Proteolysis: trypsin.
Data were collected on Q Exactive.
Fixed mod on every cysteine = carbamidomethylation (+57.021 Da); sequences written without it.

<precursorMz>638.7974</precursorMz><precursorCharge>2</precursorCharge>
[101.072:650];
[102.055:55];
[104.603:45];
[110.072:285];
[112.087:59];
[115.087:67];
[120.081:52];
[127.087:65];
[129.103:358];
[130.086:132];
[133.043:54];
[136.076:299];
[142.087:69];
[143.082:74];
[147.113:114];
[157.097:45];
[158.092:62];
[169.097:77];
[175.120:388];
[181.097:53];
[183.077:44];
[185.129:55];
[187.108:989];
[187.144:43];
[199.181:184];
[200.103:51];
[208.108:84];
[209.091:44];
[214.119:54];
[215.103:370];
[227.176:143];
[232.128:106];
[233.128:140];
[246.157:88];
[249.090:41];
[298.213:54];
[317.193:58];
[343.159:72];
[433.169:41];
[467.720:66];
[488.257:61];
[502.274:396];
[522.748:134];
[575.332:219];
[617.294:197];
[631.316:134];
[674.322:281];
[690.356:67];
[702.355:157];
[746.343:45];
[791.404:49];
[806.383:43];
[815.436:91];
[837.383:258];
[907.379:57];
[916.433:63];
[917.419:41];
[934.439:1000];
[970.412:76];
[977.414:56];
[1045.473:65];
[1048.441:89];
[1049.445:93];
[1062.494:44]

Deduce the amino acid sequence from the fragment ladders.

The precursor ion at m/z 638.7974 carries charge 2+, so its neutral mass is 1275.580 Da.

The y series is read from the C-terminus and starts from water plus a proton (19.018):
y1 175.120: +156.102 = R
y2 246.157: +71.037 = A
y3 317.193: +71.036 = A
y5 502.274: +185.081 = maybe A + N, or G + Q; order not shown
y6 617.294: +115.020 = D
y7 674.322: +57.028 = G
y8 837.383: +163.061 = Y
y9 934.439: +97.056 = P
y10 1062.494: +128.055 = Q
How far from the last y ion to MH+? 214.09 = maybe D + V; order not shown

b ions, from the N-terminus, starting at a proton (1.007):
b2 215.103: +214.096 = maybe D + V; order not shown
b3 343.159: +128.056 = Q

Together the steps give [gap 214.096]QPYGD[gap 185.081]AAR, with each open stretch written as its mass.

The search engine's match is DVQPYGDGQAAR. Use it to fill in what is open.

DV weighs 214.095, for the gap of 214.096.
GQ weighs 185.080, for the gap of 185.081.
Calculated mass 1275.584 Da; observed 1275.580 Da.

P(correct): 0.99
Identified fragments: Imm-Q = 101.072; Imm-R-NH3 = 112.087; internal AA-CO = 115.087; Imm-Y = 136.076; internal AA = 143.082; y1-NH3 = 158.092; y1 = 175.120; a2 = 187.108; internal QA = 200.103; b2 = 215.103; y2 = 246.157; y3 = 317.193; b3 = 343.159; internal PYGD = 433.169; y9^2 = 467.720; y5 = 502.274; y10-H2O^2 = 522.748; y6 = 617.294; y7 = 674.322; y8 = 837.383; y9-H2O = 916.433; y9-NH3 = 917.419; y9 = 934.439; y10-NH3 = 1045.473; y10 = 1062.494
Apparently also in the isolation window: ILAACEEGNAAR (2+, m/z 637.81): b2 = 227.176; b3 = 298.213; y5 = 488.257; y7 = 746.343; y9 = 977.414; y10 = 1048.441